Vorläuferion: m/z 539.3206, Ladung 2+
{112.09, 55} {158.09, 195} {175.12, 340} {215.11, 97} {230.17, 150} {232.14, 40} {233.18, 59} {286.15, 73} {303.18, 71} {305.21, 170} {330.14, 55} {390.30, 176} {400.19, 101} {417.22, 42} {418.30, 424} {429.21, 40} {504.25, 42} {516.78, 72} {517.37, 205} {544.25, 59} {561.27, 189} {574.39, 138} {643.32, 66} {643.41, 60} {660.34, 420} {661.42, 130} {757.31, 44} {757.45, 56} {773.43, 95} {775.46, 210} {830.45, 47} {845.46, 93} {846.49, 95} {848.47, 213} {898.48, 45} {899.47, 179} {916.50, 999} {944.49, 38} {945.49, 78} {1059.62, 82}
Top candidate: (tmtpro)-IVGSNAGR
Match probability: 99%
Other contenders: nothing close
Modified residues: a TMTpro tag on the N-terminus
From protein: Glycerol-3-phosphate dehydrogenase [NAD(+)], cytoplasmic (Gpd1, P13707)
Residues: 21-28
Taxon: Mus musculus
Order not shown by the fragments: none
Fragment annotation:
y1: 175.12
y2: 232.14
y3: 303.18
y4: 417.22
y5: 504.25
y6: 561.27
y7: 660.34
b1: 418.30
b2: 517.37
b3: 574.39
b4: 661.42
b5: 775.46
y1-NH3: 158.09
y2-NH3: 215.11
y3-NH3: 286.15
y4-NH3: 400.19
y6-NH3: 544.25
y7-NH3: 643.32
b4-H2O: 643.41
b5-H2O: 757.45
a1: 390.30
internal-GSNA: 330.14
R-NH3 immonium: 112.09
intact tag: 305.21

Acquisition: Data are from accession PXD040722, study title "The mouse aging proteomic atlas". organism=Mus musculus. Experimental condition: strain: C57BL/6J; genotype: wild type; mixed in run: ages 6, 15, 24 and 30 months. Digestion: trypsin. The experiment used Orbitrap Fusion Lumos as its mass spectrometer.